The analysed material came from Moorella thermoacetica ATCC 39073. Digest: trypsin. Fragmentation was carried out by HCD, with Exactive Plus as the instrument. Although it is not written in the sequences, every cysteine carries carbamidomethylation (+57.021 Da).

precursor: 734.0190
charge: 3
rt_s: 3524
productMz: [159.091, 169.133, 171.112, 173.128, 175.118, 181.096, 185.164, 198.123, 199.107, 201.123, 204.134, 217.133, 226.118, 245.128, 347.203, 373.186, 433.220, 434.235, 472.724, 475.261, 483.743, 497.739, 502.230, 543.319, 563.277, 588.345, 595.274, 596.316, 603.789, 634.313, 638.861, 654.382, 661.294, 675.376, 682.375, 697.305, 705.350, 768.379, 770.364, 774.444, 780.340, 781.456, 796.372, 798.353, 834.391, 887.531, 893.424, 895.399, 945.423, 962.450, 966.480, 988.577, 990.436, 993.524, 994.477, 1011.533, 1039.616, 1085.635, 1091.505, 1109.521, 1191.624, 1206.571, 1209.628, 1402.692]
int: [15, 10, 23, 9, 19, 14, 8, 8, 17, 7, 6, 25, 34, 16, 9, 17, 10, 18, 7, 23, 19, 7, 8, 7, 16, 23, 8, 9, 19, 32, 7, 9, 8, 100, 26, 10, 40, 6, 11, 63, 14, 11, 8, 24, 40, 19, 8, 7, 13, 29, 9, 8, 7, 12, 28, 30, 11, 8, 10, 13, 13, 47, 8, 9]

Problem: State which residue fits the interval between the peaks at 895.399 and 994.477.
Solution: The two peaks differ by 99.078; this matches valine (V), residue mass 99.068.

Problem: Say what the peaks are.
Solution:
| m/z | ion |
|---|---|
| 1206.57 | y11 |
| 705.35 | y7 |
| 834.39 | y8 |
| 634.31 | y6 |
| 962.45 | y9 |
| 994.48 | b8 |
| 217.13 | int(PF-28) |
| 798.35 | b6 |
| 171.11 | a2 |
| 603.79 | y11^2+ |
| 175.12 | y1 |
| 434.24 | y4 |
| 373.19 | int(PFQ) |
| 199.11 | b2 |
| 563.28 | y5 |
| 245.13 | int(PF) |
| 159.09 | imm. W |
| 181.10 | b2-18 |
| 780.34 | b6-18 |
| 1109.52 | y10 |
| 945.42 | y9-17 |
| 770.36 | a6 |
| 1091.51 | y10-18 |
| 697.31 | int(PWFEH) |
| 966.48 | a8 |
| 1402.69 | y13 |
| 502.23 | int(PFQE) |
| 595.27 | y11-17^2+ |
| 661.29 | b5 |
| 895.40 | b7 |
| 472.72 | y9-18^2+ |
| 497.74 | b8^2+ |

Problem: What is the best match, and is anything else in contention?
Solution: TPWFEHPVPFQEAAETGTR
Estimated probability: 0.99

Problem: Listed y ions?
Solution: y1, y4, y5, y6, y7, y8, y9, y10, y11 and y13.